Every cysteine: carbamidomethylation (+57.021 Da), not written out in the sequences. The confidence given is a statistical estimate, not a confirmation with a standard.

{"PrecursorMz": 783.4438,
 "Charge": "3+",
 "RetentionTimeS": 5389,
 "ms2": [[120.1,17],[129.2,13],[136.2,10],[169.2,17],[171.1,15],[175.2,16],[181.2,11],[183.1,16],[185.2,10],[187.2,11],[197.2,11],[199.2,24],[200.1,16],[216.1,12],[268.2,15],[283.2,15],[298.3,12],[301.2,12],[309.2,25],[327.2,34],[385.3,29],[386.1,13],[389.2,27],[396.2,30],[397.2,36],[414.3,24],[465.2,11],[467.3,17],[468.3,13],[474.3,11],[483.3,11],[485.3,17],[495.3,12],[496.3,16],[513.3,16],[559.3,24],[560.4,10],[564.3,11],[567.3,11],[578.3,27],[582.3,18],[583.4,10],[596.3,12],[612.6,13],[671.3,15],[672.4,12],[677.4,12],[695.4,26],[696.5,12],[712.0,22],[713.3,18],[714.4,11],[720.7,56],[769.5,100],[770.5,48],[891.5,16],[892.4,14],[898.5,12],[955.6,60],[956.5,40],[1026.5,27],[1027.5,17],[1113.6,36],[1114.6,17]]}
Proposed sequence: QATLVSLPVPTQSAGEPIGILTR
Confidence: 99%
Chemical formula: C104H178N28O33; Calculated monoisotopic mass: 2347.3111 Da; Measured neutral mass: 2347.310 Da; Order not shown by the fragments: Q1-T3, S6-L7, P8-V9, P10-Q12, G19-I20, L21-T22
Peak identities: 175.2 = y1+ | 301.2 = b3+ | 385.3 = y7++ | 389.2 = y3+ | 396.2 = b4-H2O+ | 397.2 = b4-NH3+ | 414.3 = b4+ | 485.3 = y4-NH3+ or a5+ | 495.3 = b5-H2O+ | 496.3 = b5-NH3+ | 513.3 = b5+ | 559.3 = y5+ | 560.4 = y5+ iso1 | 582.3 = b6-H2O+ | 672.4 = y6+ | 695.4 = b7-H2O+ | 696.5 = b7-H2O+ iso1 | 713.3 = b7+ | 720.7 = y14++ | 769.5 = y7+ | 770.5 = y7+ iso1 | 891.5 = b9-H2O+ | 898.5 = y8+ | 955.6 = y9+ | 956.5 = y9+ iso1 | 1026.5 = y10+ | 1027.5 = y10+ iso1 | 1113.6 = y11+ | 1114.6 = y11+ iso1

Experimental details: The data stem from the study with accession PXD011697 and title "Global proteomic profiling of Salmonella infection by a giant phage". This sample is of Salmonella phage SPN3US origin. Sample details: material: cells; medium: M9CA medium with glucose. The peptides result from digestion with trypsin. The instrument was Orbitrap Fusion Lumos. Fragments were measured at unit resolution, so match them within 0.5 m/z.